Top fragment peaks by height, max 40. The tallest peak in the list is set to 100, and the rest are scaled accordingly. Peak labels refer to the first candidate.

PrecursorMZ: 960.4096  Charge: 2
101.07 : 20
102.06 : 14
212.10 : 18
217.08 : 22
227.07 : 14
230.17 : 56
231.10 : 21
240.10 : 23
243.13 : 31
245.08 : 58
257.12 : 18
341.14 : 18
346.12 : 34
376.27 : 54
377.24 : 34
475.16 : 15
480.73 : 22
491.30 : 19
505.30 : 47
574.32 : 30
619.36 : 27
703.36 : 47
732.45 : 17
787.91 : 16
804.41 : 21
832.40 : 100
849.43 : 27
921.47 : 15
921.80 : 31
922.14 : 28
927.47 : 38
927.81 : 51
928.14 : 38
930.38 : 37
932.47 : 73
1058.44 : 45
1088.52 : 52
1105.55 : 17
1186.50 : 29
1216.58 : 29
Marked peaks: b1 +(+229.16)-F = 377.24, b2 +Q = 505.30, b5 +S(+79.97)EE = 930.38, b6 +Q = 1058.44, b7 +Q = 1186.50, y2-H2O = 243.13, b3-H3PO4 = 574.32, b4-H3PO4 = 703.36, b5-H3PO4 = 832.40, b7-H3PO4 = 1088.52, b8-H3PO4 = 1216.58, int(TED) = 346.12, int(TEDE) = 475.16, immonium Q = 101.07, immonium E = 102.06, intact tag = 230.17
Potential peptides:
1. (+229.16)-FQS(+79.97)EEQQQTEDEL, confident, 99%
Mods: a TMT 6/10/11-plex tag on the N-terminus and phosphorylation on S3; Chemical formula: C74[13C]4H120N18[15N]O35P; Precursor error: +0.5 ppm; Matched intensity: 48%; Cleavages seen: 5 of 12; Neutral mass: 1918.805 Da; Stretches of unproven order: S3-E5, Q8-L13

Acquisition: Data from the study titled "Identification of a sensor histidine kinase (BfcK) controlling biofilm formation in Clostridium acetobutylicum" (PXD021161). Taxonomy: Clostridium acetobutylicum. Proteolysis was carried out with trypsin. Instrument: Q Exactive, HCD.